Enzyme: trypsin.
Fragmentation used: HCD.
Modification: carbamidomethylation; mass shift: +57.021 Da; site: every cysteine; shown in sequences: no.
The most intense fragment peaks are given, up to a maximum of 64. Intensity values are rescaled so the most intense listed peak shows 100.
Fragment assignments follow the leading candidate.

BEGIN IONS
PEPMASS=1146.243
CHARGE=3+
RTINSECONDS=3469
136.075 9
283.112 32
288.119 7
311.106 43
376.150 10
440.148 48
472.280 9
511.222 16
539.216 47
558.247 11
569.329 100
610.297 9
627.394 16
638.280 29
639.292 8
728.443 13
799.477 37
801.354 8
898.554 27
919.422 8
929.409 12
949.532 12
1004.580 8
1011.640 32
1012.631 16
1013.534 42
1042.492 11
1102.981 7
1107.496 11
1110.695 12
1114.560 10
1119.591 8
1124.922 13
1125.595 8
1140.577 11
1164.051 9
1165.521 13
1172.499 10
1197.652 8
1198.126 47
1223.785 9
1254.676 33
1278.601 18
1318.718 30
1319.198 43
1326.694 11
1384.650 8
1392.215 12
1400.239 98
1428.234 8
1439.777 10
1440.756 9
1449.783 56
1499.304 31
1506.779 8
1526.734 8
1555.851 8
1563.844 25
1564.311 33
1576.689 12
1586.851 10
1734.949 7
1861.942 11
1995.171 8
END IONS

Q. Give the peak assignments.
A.
1400.24	y24++
1449.78	y25++
440.15	b3+
1198.13	y21++
539.22	b4+
311.11	b2+
799.48	y7+
1254.68	y22++
1011.64	y9+
283.11	a2+
1499.30	y26++
1318.72	y23++
638.28	b5+
898.55	y8+
1563.84	y27++
511.22	a4+
627.39	y5+
728.44	y6+
1124.92	p-CH4SO+++
929.41	b7+
1110.70	y10+
1042.49	b8+
1140.58	p-NH3+++
1107.50	b18++
376.15	b3-CH4SO+
1440.76	y25-H2O++
1223.79	y11+
1164.05	b19++
136.08	imm(Y)
801.35	b6+
288.12	internal GTE

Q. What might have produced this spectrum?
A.
* M[Oxidation]YEVVYQIGTETRSDFYDIVLVATPLNRK | probable, 90%

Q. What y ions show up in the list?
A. y5, y6, y7, y8, y9, y10, y11, y21, y22, y23, y24, y25, y26 and y27.

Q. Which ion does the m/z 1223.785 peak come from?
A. Peak at m/z 1223.785, assigned y11+: the last 11 residues (IVLVATPLNRK), charge 1+.